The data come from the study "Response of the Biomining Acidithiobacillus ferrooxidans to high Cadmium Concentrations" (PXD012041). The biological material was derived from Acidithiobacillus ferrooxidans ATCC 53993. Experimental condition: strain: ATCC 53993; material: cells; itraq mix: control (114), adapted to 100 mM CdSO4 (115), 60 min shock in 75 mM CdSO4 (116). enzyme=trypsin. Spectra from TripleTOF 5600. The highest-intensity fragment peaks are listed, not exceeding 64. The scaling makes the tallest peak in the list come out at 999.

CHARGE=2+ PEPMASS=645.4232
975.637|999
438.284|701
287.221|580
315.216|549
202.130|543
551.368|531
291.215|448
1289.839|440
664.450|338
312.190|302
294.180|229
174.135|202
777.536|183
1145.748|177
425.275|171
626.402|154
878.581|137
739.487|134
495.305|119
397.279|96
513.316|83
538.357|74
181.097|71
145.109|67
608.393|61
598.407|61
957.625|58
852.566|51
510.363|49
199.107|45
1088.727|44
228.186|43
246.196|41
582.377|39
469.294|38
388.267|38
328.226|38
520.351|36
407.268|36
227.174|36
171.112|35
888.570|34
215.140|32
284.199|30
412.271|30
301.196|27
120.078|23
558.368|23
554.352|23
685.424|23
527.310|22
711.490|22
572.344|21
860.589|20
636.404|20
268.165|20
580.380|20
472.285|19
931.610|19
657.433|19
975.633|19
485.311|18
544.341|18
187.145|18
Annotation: 291.215 y1 | 438.284 y2 | 551.368 y3 | 664.450 y4 | 777.536 y5 | 878.581 y6 | 975.637 y7 | 1088.727 y8 | 202.130 b1 | 315.216 b2 | 412.271 b3 | 513.316 b4 | 626.402 b5 | 739.487 b6 | 852.566 b7 | 957.625 y7-H2O | 495.305 b4-H2O | 608.393 b5-H2O | 174.135 a1 | 287.221 a2 | 598.407 a5 | 711.490 a6 | 1289.839 parent | 171.112 internal PT-CO | 181.097 internal PT-H2O | 187.145 internal TL-CO | 199.107 internal PT | 215.140 internal TL | 227.174 internal LL | 294.180 internal IPT-H2O | 312.190 internal IPT | 328.226 internal TLL | 425.275 internal IPTL | 538.357 internal PTLLL | 120.078 imm(F) | 145.109 tag ion
Proposed sequence: [+144.1021]-GIPTLLLFK[+144.1021], probability 0.99
Modified residues: an iTRAQ 4-plex tag on the N-terminus and an iTRAQ 4-plex tag on K9
Formula: C58[13C]6H108N12[15N]2O13
Calculated mass: 1288.8362 Da
Precursor error: -3.4 ppm
Cleavages seen: 8 of 8
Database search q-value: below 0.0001
Observed mass: 1288.832 Da